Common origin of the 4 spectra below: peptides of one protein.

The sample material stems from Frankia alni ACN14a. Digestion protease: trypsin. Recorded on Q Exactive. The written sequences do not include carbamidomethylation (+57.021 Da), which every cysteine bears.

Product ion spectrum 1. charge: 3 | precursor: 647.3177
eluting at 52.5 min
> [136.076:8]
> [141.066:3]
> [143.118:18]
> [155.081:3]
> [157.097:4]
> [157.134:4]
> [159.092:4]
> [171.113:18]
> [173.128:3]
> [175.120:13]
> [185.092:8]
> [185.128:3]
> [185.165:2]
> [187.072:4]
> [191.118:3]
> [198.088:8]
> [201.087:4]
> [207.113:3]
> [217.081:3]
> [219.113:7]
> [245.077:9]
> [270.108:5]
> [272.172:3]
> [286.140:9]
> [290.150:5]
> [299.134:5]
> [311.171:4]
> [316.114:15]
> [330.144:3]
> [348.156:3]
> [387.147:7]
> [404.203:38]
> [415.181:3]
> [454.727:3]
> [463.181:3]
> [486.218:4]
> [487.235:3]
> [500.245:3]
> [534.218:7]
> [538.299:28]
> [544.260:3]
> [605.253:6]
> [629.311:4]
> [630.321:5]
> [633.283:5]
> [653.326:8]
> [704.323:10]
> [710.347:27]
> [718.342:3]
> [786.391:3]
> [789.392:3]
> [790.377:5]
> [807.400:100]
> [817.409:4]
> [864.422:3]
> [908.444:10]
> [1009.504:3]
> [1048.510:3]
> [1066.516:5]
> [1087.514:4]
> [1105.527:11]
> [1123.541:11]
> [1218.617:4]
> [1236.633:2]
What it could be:
1) VADEAFALGGTTPGDSYLR, probability 0.99
Fragment assignments: 136.076 = immonium Y; 143.118 = a2; 155.081 = int(PG); 157.134 = int(AL-CO); 171.113 = b2; 175.120 = y1; 185.128 = int(AL); 187.072 = int(AD); 191.118 = int(AF-CO); 201.087 = int(EA); 217.081 = int(DE-CO); 219.113 = int(AF); 245.077 = int(DE); 270.108 = int(PGD); 286.140 = b3; 290.150 = int(AFA); 316.114 = int(ADE); 330.144 = int(EAF-H2O); 348.156 = int(EAF); 404.203 = y7++; 415.181 = b4; 454.727 = y8++; 463.181 = int(DEAF); 486.218 = b5; 538.299 = y4; 633.283 = b6; 653.326 = y5; 704.323 = b7; 710.347 = y6; 789.392 = y7-H2O; 790.377 = y7-NH3; 807.400 = y7; 817.409 = b8; 908.444 = y8; 1009.504 = y9; 1048.510 = y10-H2O; 1066.516 = y10; 1105.527 = y11-H2O; 1123.541 = y11; 1218.617 = y12-H2O; 1236.633 = y12

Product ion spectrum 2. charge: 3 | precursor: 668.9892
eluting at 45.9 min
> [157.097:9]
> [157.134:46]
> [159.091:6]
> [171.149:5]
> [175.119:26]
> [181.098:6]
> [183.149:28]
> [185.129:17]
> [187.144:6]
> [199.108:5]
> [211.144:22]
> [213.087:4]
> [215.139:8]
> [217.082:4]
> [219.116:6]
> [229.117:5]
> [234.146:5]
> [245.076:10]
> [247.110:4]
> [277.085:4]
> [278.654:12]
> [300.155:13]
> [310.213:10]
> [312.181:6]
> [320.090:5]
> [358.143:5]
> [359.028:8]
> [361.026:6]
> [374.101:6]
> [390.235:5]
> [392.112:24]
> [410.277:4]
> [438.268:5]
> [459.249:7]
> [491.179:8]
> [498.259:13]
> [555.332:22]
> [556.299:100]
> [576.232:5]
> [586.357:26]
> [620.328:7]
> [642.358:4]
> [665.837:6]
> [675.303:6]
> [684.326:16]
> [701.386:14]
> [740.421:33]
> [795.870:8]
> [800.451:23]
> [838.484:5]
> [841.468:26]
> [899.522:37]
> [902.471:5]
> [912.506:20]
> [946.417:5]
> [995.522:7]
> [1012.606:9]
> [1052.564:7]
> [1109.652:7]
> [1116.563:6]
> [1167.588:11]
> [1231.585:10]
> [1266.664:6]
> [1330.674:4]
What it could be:
1) ALDEM(+15.99)VVDGM(+15.99)ATALPFHR, probability 0.99
Fragment assignments: 157.134 = a2; 175.119 = y1; 183.149 = int(LP-CO); 185.129 = b2; 211.144 = int(LP); 217.082 = int(DE-CO); 219.116 = int(M(+15.99)V-CO); 229.117 = int(LD); 245.076 = int(DE); 247.110 = int(M(+15.99)V); 277.085 = int(EM(+15.99)); 278.654 = y4++; 300.155 = b3; 312.181 = y2; 320.090 = int(DGM(+15.99)); 374.101 = int(DEM(+15.99)-H2O); 392.112 = int(DEM(+15.99)); 459.249 = y3; 491.179 = int(DEM(+15.99)V); 556.299 = y4; 576.232 = b5; 665.837 = y12++; 675.303 = b6; 740.421 = y6; 841.468 = y7; 912.506 = y8; 946.417 = b9; 1052.564 = y10-CH4SO; 1116.563 = y10; 1167.588 = y11-CH4SO; 1231.585 = y11; 1266.664 = y12-CH4SO

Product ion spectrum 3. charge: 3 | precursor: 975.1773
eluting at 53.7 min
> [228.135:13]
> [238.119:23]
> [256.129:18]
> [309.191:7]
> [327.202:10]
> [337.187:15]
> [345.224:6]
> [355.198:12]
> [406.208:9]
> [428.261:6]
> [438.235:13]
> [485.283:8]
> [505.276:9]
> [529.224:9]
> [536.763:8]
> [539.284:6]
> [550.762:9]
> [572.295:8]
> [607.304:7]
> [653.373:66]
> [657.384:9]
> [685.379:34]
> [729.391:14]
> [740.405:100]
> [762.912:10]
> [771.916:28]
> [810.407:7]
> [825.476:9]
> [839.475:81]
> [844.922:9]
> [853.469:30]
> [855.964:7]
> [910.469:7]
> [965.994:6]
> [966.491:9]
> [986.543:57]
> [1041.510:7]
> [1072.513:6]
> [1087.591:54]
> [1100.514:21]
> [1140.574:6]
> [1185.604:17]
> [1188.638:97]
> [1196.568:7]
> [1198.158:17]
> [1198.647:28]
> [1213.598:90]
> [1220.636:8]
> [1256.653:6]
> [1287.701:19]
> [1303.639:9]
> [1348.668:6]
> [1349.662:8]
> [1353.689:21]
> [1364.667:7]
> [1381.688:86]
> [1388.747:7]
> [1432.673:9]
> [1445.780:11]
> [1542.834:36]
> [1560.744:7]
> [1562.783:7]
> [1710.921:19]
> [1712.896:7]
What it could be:
1) INGEDPGRNFLPAPGTVTTFVSPAGPGVR, probability 0.99
Fragment assignments: 228.135 = b2; 238.119 = int(PGT-H2O); 256.129 = int(PGT); 355.198 = int(PGTV); 428.261 = y4; 485.283 = y5; 529.224 = b5; 550.762 = b10++; 572.295 = int(PGRNF); 607.304 = b11++; 653.373 = y7; 685.379 = int(PGRNFL); 740.405 = y8; 762.912 = y16-H2O++; 771.916 = y16++; 839.475 = y9; 855.964 = y18++; 986.543 = y10; 1072.513 = a10; 1087.591 = y11; 1100.514 = b10; 1185.604 = a11; 1188.638 = y12; 1196.568 = b11-NH3; 1198.158 = y24++; 1213.598 = b11; 1287.701 = y13; 1353.689 = a13; 1364.667 = b13-NH3; 1381.688 = b13; 1388.747 = y14; 1445.780 = y15; 1542.834 = y16; 1710.921 = y18

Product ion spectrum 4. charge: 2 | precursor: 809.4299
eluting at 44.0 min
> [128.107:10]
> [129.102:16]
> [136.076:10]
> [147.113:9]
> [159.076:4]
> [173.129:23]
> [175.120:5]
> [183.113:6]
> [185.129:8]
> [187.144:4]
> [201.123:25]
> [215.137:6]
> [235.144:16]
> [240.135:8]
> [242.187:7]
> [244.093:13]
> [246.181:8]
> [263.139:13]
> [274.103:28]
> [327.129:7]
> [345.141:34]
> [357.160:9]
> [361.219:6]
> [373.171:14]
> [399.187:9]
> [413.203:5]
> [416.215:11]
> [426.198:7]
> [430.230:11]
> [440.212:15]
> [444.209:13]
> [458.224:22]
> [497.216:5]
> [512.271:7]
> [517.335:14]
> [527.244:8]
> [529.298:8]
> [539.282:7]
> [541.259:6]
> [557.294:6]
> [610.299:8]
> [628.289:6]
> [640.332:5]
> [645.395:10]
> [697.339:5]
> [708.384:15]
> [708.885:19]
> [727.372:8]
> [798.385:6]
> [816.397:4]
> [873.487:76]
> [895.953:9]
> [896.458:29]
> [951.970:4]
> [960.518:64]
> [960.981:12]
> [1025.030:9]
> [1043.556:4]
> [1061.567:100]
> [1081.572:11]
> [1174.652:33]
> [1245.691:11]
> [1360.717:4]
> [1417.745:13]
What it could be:
1) VTGDALTSPMQGTIVK, probability 0.99
Fragment assignments: 129.102 = y1-H2O; 147.113 = y1; 159.076 = int(TG); 173.129 = a2; 183.113 = b2-H2O; 185.129 = int(AL); 187.144 = int(LT-CO); 201.123 = b2; 215.137 = int(LT); 240.135 = b3-H2O; 244.093 = int(GDA); 246.181 = y2; 274.103 = int(TGD); 345.141 = int(TGDA); 357.160 = int(PMQ); 373.171 = b4; 416.215 = a5; 426.198 = b5-H2O; 444.209 = b5; 517.335 = y5; 529.298 = a6; 539.282 = b6-H2O; 557.294 = b6; 640.332 = b7-H2O; 645.395 = y6; 873.487 = y8; 960.518 = y9; 1043.556 = y10-H2O; 1061.567 = y10; 1174.652 = y11; 1245.691 = y12; 1360.717 = y13; 1417.745 = y14

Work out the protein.
biotin carboxylase (accC, Q0RRE8).

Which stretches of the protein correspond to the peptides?
VADEAFALGGTTPGDSYLR (43-61), INGEDPGRNFLPAPGTVTTFVSPAGPGVR (336-364), ALDEMVVDGMATALPFHR (403-420), VTGDALTSPMQGTIVK (514-529).

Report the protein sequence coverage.
Covered: 82 of 586 residues = 14%.